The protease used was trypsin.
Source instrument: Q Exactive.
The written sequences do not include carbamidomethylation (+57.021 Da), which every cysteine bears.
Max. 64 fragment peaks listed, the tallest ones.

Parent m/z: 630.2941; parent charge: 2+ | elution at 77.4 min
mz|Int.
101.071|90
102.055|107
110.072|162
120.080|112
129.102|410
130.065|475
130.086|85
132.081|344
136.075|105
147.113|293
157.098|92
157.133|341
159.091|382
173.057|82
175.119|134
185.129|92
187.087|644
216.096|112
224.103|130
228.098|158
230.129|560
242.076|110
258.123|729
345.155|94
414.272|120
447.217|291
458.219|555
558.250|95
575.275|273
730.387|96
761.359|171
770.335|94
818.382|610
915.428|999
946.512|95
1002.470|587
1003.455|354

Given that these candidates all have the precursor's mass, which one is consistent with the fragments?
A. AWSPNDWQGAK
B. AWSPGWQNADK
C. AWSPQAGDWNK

B

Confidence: firm, 99%
Assigned peaks: y8 (915.428), b2 (258.123), y7 (818.382), y9 (1002.470), a2 (230.129), y8^2 (458.219), y1-18 (129.102), immonium W (159.091), y1 (147.113), y4 (447.217), y5 (575.275), y6 (761.359), y5-17 (558.250), b3 (345.155), immonium Q (101.071), y1-17 (130.086)